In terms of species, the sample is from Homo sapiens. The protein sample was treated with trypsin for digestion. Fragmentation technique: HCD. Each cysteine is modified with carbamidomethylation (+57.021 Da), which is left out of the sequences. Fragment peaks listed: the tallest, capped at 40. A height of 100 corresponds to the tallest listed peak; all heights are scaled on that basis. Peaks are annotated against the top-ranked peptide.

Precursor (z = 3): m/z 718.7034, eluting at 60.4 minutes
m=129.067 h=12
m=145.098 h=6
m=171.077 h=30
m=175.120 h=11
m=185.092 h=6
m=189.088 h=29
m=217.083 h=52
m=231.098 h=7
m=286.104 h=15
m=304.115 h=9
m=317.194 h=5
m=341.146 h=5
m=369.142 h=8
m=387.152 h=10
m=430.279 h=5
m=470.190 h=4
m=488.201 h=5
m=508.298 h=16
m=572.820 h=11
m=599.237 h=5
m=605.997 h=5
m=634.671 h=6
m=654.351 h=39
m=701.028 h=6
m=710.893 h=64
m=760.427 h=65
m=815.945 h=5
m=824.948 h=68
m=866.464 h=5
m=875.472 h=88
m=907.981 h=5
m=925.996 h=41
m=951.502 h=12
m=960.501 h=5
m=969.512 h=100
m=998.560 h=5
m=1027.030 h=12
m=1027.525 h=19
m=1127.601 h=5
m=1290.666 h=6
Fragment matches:
y1	175.120
a2	189.088
b2	217.083
internal TE	231.098
b3-H2O	286.104
b3	304.115
y3	317.194
b4-H2O	387.152
y4	430.279
b5-H2O	488.201
y9^2	508.298
y10^2	572.820
y11^2	654.351
y12^2	710.893
y13^2	760.427
y14-H2O^2	815.945
y14^2	824.948
y15-H2O^2	866.464
y15^2	875.472
y16^2	925.996
y17-H2O^2	960.501
y17^2	969.512
y9-NH3	998.560
y18^2	1027.030
y18^2 iso1	1027.525
y10-NH3	1127.601
y11-NH3	1290.666
Call: TDSTTEVIYEAMRQVLAAR
Assignment confidence: confident, 99%
Could also be: nothing close
Mods: none
Molecular formula: C91H152N26O32S
Calculated monoisotopic mass: 2153.0787 Da
Error: +4.5 ppm
Backbone bonds with an ion: 13 of 18
From protein: DCC-interacting protein 13-beta (APPL2, Q8NEU8)
Residues: 506-524
Organism: Homo sapiens
Observed mass: 2153.088 Da
Residues the ladder does not order: A11-V15